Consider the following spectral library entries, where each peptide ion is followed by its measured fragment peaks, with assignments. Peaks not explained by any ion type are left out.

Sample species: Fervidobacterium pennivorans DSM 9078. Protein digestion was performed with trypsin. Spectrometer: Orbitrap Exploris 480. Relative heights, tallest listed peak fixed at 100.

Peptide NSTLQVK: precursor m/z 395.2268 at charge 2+
129.102 [49] (y1-H2O)
130.086 [35] (y1-NH3)
147.113 [87] (y1)
171.076 [12] (int(ST-H2O))
174.087 [69] (a2)
185.056 [7] (b2-NH3)
187.144 [10] (int(TL-CO))
189.087 [6] (int(ST))
197.128 [6] (int(TL-H2O))
200.139 [8] (int(QV-CO))
202.082 [34] (b2)
215.139 [9] (int(TL))
228.134 [9] (int(QV))
228.170 [5] (y2-H2O)
242.150 [34] (int(LQ))
244.165 [5] (y4++)
246.181 [67] (y2)
285.118 [8] (b3-H2O)
341.218 [7] (int(LQV))
343.198 [36] (int(TLQ))
356.229 [28] (y3-H2O)
357.214 [50] (y3-NH3)
374.239 [40] (y3)
430.228 [8] (int(STLQ))
487.324 [100] (y4)
588.371 [57] (y5)
675.403 [42] (y6)
Confidence: confident